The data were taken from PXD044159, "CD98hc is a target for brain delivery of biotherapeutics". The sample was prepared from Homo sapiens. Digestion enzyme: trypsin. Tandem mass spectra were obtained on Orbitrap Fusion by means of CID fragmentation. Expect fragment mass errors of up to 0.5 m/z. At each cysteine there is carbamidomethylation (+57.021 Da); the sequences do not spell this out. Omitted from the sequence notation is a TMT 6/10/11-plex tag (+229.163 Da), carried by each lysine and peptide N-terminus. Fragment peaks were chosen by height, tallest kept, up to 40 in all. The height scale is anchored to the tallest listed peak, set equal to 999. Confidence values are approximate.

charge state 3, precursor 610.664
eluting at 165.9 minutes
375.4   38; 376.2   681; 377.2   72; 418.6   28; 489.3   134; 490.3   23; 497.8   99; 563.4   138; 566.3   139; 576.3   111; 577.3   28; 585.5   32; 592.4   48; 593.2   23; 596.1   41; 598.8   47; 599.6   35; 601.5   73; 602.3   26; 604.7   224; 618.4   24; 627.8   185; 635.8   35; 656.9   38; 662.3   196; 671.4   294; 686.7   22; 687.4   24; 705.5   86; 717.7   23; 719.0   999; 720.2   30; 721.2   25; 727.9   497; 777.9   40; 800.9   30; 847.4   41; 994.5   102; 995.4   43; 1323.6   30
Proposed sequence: YLPEDFMESLK (almost certain)
Formula: C79[13C]8H134N14[15N]2O24S; Calculated mass: 1828.9687 Da; Intensity explained: 84%; Bond coverage: 6 of 10; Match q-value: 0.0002; Taxon: Homo sapiens; Precursor neutral mass: 1828.970 Da; Order not shown by the fragments: Y1-D5
Marked peaks: 376.2: y1; 377.2: y1 isotope; 418.6: y5^2+; 489.3: y2; 490.3: y2 isotope; 497.8: b6^2+; 563.4: b7^2+; 576.3: y3; 577.3: y3 isotope; 604.7: precursor-18^3+; 627.8: b8^2+; 662.3: b9-18^2+; 671.4: b9^2+; 687.4: y4-18; 705.5: y4; 719.0: b10-18^2+; 727.9: b10^2+; 847.4: b5; 994.5: b6; 995.4: b6 isotope; 1323.6: b9-18